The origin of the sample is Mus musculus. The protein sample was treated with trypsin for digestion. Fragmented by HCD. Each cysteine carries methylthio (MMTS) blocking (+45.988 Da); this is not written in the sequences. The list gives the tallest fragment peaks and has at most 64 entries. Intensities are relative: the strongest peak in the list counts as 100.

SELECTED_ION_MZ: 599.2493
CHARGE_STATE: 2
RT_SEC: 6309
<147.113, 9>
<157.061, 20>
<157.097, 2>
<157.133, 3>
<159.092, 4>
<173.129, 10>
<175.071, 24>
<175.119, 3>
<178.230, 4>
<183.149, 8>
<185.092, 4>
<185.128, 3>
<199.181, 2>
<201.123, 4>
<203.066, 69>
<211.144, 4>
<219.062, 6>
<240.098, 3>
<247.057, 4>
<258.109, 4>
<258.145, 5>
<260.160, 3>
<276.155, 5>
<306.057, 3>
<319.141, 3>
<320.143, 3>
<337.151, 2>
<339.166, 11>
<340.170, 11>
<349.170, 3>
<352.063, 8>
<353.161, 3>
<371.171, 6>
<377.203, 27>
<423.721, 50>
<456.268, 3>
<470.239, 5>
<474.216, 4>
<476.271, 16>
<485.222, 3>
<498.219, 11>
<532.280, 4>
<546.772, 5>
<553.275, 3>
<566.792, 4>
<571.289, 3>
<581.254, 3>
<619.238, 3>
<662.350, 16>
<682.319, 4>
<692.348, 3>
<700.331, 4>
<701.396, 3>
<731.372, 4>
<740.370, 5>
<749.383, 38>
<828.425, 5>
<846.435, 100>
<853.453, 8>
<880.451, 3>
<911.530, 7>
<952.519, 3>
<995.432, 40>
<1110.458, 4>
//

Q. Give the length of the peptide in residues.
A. 10 residues in total.

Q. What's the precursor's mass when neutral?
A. That works out to 1196.484 Da: (m/z − 1.00728) × 2.

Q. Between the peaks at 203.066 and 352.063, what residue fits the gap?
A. The distance between the peaks is 148.997, which fits the residue mass of cysteine (C) with methylthio (MMTS) blocking, 148.997.

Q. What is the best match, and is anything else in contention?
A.
* SDCPSWVTEK - 99%

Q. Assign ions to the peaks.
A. 147.113: y1+; 157.097: int. PS-CO; 159.092: immonium W; 173.129: int. VT-CO; 175.071: a2+; 185.092: int. PS; 201.123: int. VT; 203.066: b2+; 219.062: int. CP-CO; 247.057: int. CP; 258.145: y2-H2O+; 276.155: y2+; 352.063: b3+; 353.161: int. PSW-H2O; 371.171: int. PSW; 377.203: y3+; 423.721: y7++; 470.239: int. PSWV; 476.271: y4+; 498.219: y8++; 571.289: int. PSWVT; 662.350: y5+; 700.331: int. PSWVTE; 731.372: y6-H2O+; 749.383: y6+; 828.425: y7-H2O+; 846.435: y7+; 995.432: y8+; 1110.458: y9+

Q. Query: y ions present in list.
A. y1, y2, y3, y4, y5, y6, y7, y8 and y9.

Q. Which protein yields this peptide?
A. MKIAA3013 protein (Scaf11, Q6ZPE9), residues 1070 to 1079.

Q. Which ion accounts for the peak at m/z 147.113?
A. The m/z 147.113 peak is y1+, meaning the last residue (K), charge 1+.